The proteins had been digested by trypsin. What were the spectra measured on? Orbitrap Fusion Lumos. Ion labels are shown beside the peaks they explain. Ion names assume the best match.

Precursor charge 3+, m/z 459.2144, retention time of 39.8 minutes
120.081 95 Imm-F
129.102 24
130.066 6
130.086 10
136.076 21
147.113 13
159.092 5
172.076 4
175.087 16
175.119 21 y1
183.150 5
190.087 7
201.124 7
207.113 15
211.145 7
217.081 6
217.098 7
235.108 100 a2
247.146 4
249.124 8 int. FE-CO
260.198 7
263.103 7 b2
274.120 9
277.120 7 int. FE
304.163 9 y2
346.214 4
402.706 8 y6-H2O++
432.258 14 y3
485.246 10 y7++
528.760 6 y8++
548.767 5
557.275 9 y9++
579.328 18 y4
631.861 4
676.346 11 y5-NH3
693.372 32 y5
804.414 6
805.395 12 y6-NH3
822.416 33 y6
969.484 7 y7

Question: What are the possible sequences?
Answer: DFGSFENFKER
Match probability: 99%
Other candidates: none close

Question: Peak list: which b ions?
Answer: b2.

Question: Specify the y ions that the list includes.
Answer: y1, y2, y3, y4, y5, y6, y7, y8 and y9.

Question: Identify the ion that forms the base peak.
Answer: Assignment for m/z 235.108: a2, i.e. the first 2 residues (DF), charge 1+, minus CO.

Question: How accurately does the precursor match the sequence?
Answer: By calculation the m/z is 459.2141, which means an error of +0.7 ppm.